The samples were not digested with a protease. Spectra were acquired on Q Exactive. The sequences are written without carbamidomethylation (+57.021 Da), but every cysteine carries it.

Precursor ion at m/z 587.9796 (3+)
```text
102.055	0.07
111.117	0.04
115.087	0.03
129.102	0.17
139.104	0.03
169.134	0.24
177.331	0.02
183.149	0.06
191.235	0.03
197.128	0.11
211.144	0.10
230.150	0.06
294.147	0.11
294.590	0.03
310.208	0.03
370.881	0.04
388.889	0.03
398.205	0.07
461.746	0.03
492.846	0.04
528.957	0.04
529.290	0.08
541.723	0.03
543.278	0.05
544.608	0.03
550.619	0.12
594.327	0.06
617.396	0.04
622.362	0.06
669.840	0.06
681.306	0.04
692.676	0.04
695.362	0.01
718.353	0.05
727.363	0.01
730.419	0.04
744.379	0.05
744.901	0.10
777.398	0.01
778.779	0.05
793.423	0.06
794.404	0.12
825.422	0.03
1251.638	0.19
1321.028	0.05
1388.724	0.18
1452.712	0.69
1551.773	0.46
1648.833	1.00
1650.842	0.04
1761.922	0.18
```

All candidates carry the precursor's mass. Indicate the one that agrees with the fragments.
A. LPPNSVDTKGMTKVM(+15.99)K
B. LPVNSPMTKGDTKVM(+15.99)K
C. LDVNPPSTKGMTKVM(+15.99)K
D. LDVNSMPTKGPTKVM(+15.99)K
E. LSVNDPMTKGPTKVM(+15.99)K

B.

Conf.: 99%
Annotated peaks: 129.102 y1-H2O | 169.134 internal PV-CO | 183.149 a2 | 197.128 internal PV | 211.144 b2 | 230.150 y2-CH4SO | 294.147 y2 | 310.208 b3 | 398.205 internal PVNS | 461.746 y8 2+ | 622.362 y5 | 669.840 y12 2+ | 718.353 y13-NH3 2+ | 794.404 y7 | 1251.638 y11 | 1452.712 y13 | 1551.773 y14 | 1648.833 y15 | 1761.922 precursor